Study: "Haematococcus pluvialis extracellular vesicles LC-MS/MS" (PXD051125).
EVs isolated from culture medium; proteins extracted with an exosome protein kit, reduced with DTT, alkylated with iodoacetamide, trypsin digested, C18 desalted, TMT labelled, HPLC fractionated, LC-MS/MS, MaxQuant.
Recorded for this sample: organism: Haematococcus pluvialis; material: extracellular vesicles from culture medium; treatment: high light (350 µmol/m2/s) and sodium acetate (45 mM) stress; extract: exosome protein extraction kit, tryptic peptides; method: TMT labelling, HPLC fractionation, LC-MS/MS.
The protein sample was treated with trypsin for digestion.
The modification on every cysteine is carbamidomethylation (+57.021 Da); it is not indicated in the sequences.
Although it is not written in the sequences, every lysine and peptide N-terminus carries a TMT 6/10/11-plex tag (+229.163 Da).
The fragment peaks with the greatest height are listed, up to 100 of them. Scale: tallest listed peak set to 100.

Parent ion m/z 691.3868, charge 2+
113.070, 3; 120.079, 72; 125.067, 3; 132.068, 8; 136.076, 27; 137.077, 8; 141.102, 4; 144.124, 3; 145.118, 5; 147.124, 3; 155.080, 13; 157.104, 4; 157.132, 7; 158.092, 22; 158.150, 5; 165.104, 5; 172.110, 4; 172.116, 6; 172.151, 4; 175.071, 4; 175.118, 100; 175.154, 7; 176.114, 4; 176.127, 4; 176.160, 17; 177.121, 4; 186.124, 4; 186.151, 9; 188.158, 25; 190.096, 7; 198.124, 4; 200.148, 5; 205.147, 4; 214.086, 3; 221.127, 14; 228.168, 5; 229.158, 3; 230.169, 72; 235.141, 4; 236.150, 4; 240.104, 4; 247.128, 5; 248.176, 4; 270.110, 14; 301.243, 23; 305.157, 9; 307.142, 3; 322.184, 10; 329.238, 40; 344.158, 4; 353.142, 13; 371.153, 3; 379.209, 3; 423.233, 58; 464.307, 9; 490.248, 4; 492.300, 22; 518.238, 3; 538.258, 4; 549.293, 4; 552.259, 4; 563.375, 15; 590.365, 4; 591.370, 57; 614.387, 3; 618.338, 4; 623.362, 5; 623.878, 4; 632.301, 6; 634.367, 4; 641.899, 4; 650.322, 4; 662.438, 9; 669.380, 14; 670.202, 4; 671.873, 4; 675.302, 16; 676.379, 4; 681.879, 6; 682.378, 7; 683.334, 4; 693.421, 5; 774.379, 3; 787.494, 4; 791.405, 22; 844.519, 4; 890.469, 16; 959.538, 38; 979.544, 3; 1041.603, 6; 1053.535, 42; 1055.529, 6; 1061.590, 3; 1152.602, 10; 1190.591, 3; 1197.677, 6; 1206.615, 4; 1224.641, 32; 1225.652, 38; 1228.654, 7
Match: VYVVPGDTFR (very strong, 99%)
Modifications: only the fixed ones
Molecular formula: C62[13C]4H101N14[15N]O17
Calculated mass: 1380.7604 Da
Precursor error: -1.0 ppm
Intensity explained: 61%
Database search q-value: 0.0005
Observed mass: 1380.759 Da
Peaks accounted for:
120.079  imm F
136.076  imm Y
155.080  internal PG
158.092  y1-NH3
175.118  y1
230.169  cleaved tag
270.110  internal PGD
301.243  a1
305.157  y2-NH3
322.184  y2
329.238  b1
371.153  internal PGDT
423.233  y3
464.307  a2
492.300  b2
538.258  y4
563.375  a3
591.370  b3
675.302  y6-NH3
682.378  precursor-H2O++
774.379  y7-NH3
787.494  b5
791.405  y7
844.519  b6
890.469  y8
959.538  b7
1053.535  y9